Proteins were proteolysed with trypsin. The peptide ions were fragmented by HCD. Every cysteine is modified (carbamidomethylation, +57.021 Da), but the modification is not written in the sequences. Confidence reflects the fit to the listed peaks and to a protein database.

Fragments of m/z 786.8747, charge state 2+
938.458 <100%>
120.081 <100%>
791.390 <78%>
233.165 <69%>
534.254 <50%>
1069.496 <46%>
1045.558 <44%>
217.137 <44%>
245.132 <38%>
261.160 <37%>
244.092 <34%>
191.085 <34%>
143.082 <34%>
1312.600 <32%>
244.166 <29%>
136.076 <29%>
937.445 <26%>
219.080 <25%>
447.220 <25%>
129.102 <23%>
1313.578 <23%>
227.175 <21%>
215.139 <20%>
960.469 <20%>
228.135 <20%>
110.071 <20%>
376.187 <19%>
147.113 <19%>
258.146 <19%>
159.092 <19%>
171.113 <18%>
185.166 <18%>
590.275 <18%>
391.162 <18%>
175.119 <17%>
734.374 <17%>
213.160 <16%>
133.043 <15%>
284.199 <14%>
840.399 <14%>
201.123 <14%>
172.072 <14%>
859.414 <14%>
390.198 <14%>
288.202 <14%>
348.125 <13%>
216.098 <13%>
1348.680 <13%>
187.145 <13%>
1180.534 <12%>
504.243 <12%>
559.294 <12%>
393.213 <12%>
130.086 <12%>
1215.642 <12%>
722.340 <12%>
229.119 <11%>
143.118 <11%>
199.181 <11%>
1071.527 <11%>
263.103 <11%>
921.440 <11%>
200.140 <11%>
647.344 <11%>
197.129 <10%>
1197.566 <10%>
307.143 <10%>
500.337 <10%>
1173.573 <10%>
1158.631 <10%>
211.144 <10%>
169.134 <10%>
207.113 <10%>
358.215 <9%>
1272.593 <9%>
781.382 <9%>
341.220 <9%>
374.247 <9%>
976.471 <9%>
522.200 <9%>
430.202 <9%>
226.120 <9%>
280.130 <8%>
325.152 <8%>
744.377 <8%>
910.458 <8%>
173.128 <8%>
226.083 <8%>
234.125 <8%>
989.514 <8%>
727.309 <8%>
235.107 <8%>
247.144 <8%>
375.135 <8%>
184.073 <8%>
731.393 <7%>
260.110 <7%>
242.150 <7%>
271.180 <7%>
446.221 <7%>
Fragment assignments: 147.113 is y1 +K; 390.198 is y3 +NE; 447.220 is y4 +G; 534.254 is y5 +S; 647.344 is y6 +L; 734.374 is y7 +S; 791.390 is y8 +G; 938.458 is y9 +F; 1069.496 is y10 +M; 1197.566 is y11 +Q; 1312.600 is y12 +D; 261.160 is b2 +LF; 376.187 is b3 +D; 504.243 is b4 +Q; 129.102 is y1-H2O; 130.086 is y1-NH3; 258.146 is y2-H2O; 921.440 is y9-NH3; 1180.534 is y11-NH3; 590.275 is y11-H2O^2+; 233.165 is a2; 375.135 is internal-DQM; 391.162 is internal-FDQ; 522.200 is internal-FDQM; 120.081 is F immonium
Proposed peptides:
- LFDQMFGSLSGNEK: very high
Modifications: none
Elemental formula: C69H105N17O23S
Calculated monoisotopic mass: 1571.7290 Da
Precursor error: +3.7 ppm
Explained intensity: 41%
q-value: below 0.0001